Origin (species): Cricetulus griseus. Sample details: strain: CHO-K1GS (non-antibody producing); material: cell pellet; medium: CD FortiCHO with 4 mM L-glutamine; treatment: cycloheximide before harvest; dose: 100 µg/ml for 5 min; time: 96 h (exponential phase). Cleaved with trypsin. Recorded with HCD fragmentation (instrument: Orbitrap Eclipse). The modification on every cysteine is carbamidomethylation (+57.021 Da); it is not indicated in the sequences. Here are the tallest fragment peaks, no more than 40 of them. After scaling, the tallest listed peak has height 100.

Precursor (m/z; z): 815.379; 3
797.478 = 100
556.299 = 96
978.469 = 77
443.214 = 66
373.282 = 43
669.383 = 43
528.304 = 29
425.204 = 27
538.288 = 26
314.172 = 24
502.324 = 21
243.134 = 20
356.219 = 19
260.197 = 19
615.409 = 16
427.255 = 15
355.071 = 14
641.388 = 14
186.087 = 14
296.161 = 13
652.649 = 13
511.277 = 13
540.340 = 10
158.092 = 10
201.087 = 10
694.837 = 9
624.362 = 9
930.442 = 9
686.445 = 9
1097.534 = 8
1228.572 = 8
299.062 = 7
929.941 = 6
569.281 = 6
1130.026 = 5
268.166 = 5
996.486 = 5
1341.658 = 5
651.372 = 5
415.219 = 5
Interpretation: NASSEPPEYQLMTGEQIHQER
Probability: 90%
Elemental formula: C102H158N30O38S; Calculated mass: 2443.1074 Da; Intensity explained: 18%; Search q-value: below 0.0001; Neutral mass: 2443.115 Da; Order not fixed by the main ion series: N1-A2, S3-E5, P7-Q10, G14-I17, H18-R21
Ions assigned: 158.092 a2, 186.087 b2, 569.281 y4, 929.941 y15++, 930.442 y15++ 13C, 978.469 y16++, 996.486 y8, 1097.534 y9, 1130.026 y19++, 1228.572 y10, 1341.658 y11